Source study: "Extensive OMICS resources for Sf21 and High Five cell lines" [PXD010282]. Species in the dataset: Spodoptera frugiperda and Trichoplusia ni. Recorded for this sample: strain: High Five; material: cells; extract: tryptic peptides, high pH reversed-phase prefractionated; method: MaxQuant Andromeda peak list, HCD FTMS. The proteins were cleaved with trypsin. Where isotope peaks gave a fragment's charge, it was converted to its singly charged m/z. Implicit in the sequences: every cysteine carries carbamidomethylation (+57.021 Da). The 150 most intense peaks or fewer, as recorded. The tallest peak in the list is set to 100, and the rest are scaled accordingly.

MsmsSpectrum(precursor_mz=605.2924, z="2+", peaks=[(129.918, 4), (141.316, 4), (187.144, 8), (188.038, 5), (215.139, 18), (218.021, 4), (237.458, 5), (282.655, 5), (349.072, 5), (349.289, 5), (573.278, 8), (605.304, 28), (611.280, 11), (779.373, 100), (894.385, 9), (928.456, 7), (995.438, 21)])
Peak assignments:
779.373 → y(6)
894.385 → y(7) +D
995.438 → y(8) +T
215.139 → b(2) +TI
187.144 → a(2)
Best candidate: TITDENTLM[+15.9949]R
Probability: 90%
Mass error: -0.4 ppm
Matched intensity: 63%
Bonds covered: 3 of 9
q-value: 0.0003
Protein: SFRICE_035141 (SFRICE_035141, A0A2H1W5G4)
Residues: 153-162
Organism: Spodoptera frugiperda
Measured neutral mass: 1208.570 Da
Residues the ladder does not order: T1-I2, E5-R10